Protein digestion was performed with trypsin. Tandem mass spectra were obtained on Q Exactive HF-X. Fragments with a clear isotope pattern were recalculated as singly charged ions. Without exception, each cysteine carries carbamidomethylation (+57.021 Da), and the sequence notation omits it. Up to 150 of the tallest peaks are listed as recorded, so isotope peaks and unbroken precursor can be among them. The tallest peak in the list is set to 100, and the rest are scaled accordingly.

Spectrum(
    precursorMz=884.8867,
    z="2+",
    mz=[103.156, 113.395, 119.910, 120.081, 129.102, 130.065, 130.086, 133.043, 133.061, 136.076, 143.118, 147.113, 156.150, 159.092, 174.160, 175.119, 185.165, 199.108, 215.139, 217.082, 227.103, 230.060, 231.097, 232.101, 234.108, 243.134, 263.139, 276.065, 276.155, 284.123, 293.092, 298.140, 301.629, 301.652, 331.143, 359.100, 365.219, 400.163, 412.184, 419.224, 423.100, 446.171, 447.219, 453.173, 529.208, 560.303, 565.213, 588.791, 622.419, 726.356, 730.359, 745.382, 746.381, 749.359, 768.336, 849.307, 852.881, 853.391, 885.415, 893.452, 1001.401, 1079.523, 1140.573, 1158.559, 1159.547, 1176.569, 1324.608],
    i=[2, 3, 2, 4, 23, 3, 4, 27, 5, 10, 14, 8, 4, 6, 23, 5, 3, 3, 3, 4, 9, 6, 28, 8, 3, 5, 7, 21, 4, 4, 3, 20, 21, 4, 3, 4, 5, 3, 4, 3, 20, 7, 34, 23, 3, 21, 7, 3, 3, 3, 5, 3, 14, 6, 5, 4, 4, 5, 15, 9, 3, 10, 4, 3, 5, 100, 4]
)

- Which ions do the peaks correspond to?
  y1 147.113, y2 276.155, y4 447.219, y5 560.303, y6 746.381, y7 893.452, y9 1079.523, y10 1176.569, y10^2 588.791, b3 331.143, b4 446.171, y1-H2O 129.102, y1-NH3 130.086, y10-H2O 1158.559, y10-NH3 1159.547, b5-CH4SO 529.208, a2 143.118, parent-CH4SO^2 852.881, internal CD 276.065, internal PGE 284.123, internal CDM(+15.99) 423.100, internal PGEFWL 730.359, immonium F 120.081, immonium C(cam) 133.043, immonium W 159.092

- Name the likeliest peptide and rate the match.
  - GICDM(+15.99)PGEFWLGNEK - 0.99